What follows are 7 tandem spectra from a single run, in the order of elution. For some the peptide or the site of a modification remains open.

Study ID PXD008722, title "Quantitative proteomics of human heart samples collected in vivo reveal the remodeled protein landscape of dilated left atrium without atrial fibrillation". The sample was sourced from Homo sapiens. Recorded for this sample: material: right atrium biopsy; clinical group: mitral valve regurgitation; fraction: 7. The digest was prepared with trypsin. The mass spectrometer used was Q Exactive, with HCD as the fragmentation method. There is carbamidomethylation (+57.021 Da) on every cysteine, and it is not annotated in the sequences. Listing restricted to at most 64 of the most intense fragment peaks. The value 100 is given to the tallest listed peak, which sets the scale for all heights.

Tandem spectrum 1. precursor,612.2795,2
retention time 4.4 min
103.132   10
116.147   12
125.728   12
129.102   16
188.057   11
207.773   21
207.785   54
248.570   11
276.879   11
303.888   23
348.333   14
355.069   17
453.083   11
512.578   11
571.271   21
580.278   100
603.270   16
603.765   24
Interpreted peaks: no ion series assigned
Call: unknown

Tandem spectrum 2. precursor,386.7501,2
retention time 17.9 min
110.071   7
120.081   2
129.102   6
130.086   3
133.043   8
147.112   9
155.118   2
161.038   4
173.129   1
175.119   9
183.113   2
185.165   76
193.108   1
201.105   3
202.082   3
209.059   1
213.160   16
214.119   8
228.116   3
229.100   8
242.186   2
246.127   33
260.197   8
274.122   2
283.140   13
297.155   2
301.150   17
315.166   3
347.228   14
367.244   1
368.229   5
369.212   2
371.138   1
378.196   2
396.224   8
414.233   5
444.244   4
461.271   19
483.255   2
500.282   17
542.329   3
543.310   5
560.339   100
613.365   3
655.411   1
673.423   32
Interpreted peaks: [(560.34, "y5"), (185.17, "a2"), (673.42, "y6"), (461.27, "y4"), (301.15, "internal VNS"), (213.16, "b2"), (347.23, "y3"), (283.14, "internal VNS-H2O"), (147.11, "y1"), (260.20, "y2"), (214.12, "internal VN"), (129.10, "y1-H2O"), (414.23, "internal IVNS"), (543.31, "y5-NH3"), (444.24, "y4-NH3"), (130.09, "y1-NH3"), (202.08, "internal NS"), (542.33, "y5-H2O"), (315.17, "internal NSL"), (297.16, "internal NSL-H2O"), (242.19, "y2-H2O"), (655.41, "y6-H2O")]
Call: VIVNSLK
ID confidence: high, 98%
Formula: C35H65N9O10

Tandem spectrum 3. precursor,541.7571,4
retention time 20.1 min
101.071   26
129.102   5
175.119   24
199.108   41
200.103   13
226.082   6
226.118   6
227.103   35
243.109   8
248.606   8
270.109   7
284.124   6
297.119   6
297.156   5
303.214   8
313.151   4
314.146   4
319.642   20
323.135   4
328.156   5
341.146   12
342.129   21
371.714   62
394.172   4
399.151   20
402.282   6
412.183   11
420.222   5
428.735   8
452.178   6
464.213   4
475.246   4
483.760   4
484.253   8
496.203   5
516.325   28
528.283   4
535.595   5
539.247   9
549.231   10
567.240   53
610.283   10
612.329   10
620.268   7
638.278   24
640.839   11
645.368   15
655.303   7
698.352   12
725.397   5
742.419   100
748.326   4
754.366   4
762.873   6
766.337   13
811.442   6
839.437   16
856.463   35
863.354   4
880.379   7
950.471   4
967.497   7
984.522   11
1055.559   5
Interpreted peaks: no ion series assigned
Call: unassigned

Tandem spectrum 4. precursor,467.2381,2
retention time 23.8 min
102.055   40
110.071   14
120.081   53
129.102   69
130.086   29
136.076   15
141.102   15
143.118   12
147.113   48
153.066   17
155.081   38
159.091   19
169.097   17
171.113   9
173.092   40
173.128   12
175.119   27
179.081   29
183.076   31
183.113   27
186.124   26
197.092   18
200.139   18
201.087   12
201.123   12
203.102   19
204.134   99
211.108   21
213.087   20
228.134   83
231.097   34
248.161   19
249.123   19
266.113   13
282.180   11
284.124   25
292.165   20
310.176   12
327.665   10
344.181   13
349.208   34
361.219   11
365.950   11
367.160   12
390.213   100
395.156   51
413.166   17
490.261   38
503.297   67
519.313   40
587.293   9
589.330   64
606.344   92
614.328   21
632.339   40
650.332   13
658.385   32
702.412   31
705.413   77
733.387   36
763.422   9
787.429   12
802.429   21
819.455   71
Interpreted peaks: [(390.21, "y3"), (204.13, "y2"), (129.10, "y1-H2O"), (503.30, "y4"), (147.11, "y1"), (102.06, "a1"), (632.34, "y5"), (173.09, "a2"), (733.39, "y6"), (183.08, "b2-H2O"), (130.09, "y1-NH3"), (186.12, "y2-H2O"), (284.12, "b3-H2O"), (614.33, "y5-H2O"), (159.09, "immonium W"), (413.17, "b4-H2O"), (344.18, "internal TEL"), (201.09, "b2")]
Call: EATELWGK
ID confidence: high, 98%
Formula: C42H64N10O14
Probable second peptide in the scan: INVSGLTTK [z=2] - b2 228.13, y2 248.16, y3 349.21, y5 519.31, y6 606.34, y7 705.41, y8 819.46

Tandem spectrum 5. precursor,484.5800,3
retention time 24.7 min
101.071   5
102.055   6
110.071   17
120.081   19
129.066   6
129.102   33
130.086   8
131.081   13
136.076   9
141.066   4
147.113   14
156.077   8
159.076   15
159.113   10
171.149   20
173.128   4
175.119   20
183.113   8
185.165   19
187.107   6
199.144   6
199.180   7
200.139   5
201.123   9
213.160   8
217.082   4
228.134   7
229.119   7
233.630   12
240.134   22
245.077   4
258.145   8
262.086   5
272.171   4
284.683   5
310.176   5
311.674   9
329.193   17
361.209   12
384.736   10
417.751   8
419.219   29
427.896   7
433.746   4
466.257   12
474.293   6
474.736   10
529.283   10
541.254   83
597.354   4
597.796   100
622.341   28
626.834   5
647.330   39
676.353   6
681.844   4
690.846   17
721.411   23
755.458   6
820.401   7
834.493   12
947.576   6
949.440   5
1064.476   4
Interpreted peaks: [(597.80, "y11++"), (541.25, "y10++"), (647.33, "y12++"), (419.22, "y8++"), (240.13, "b3-H2O"), (175.12, "y1"), (185.17, "internal VL-CO"), (120.08, "immonium F"), (690.85, "y13++"), (159.08, "b2"), (131.08, "a2"), (159.11, "internal SV-CO"), (474.74, "y9-H2O++"), (529.28, "y5-NH3"), (201.12, "internal LD-CO"), (213.16, "internal VL"), (258.15, "b3"), (229.12, "internal LD"), (820.40, "y8-NH3"), (102.06, "immonium E"), (676.35, "y6-NH3"), (187.11, "internal SV"), (949.44, "y9-NH3"), (245.08, "internal DE"), (217.08, "internal DE-CO"), (1064.48, "y10-NH3"), (141.07, "b2-H2O"), (681.84, "y13-H2O++")]
Call: ASVLDEGSFGGTRR
ID confidence: fairly high, 90%
Formula: C60H98N20O22
Probable second peptide in the scan: AGNNM(+15.99)LLVGVHGPR [z=3] - b2 129.07, y2 272.17, y3 329.19, y6 622.34, y7 721.41, y8 834.49, y9 947.58

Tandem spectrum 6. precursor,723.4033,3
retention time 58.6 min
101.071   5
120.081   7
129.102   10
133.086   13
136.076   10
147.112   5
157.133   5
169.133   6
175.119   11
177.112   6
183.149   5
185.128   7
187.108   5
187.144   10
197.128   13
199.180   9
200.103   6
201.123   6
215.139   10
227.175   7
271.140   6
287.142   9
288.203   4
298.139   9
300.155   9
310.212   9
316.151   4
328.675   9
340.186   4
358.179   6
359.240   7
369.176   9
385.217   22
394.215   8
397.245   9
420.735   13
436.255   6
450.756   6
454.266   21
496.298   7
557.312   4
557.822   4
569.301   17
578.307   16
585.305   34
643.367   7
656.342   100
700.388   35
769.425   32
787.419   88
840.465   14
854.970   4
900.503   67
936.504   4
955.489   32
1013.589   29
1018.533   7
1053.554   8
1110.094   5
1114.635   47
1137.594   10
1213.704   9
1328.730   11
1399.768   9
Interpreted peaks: no ion series assigned
Call: unassigned

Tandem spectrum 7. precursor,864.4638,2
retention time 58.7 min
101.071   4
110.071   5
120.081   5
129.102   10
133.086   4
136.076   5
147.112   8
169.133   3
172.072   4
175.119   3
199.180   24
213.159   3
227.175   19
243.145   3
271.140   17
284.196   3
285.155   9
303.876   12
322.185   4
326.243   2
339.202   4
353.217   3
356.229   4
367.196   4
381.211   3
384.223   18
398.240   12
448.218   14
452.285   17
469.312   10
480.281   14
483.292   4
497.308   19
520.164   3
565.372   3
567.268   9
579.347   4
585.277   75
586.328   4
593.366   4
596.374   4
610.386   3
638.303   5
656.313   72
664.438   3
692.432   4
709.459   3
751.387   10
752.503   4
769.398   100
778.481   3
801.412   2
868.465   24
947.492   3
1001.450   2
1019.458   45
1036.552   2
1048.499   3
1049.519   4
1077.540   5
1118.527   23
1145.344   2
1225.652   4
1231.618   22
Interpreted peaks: no ion series assigned
Call: no confident match